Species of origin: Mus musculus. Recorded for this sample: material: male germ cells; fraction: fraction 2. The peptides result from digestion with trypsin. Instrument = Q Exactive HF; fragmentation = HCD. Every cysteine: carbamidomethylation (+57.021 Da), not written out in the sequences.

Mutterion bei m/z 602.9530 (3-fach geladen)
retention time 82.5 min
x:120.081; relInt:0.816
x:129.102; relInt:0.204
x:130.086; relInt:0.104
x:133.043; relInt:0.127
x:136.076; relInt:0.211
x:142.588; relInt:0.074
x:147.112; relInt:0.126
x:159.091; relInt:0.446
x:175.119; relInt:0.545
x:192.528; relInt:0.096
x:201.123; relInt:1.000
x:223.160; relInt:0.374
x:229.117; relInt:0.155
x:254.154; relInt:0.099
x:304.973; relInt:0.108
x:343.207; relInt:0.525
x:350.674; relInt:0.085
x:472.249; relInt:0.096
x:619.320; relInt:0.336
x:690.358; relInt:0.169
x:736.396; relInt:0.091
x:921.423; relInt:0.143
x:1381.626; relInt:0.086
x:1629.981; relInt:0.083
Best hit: DLETQLWACAFEPAR [99%]
Elemental formula: C80H119N21O25S | Theoretical neutral mass: 1805.8407 Da | Mass error: -1.9 ppm | Matched intensity: 71% | Bond coverage: 7 of 14 | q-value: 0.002 | Protein: Leucine-rich repeat and WD repeat-containing protein 1 (LRWD1, Q8BUI3) | Protein positions: 289-303 | Stretches of unproven order: D1-L2, E3-W7, A8-C9, P13-A14
Ion assignments: 120.08: immonium F, 133.04: immonium C(cam), 159.09: immonium W, 175.12: y1, 201.12: a2, 229.12: b2, 343.21: y3, 472.25: y4, 619.32: y5, 690.36: y6, 921.42: y8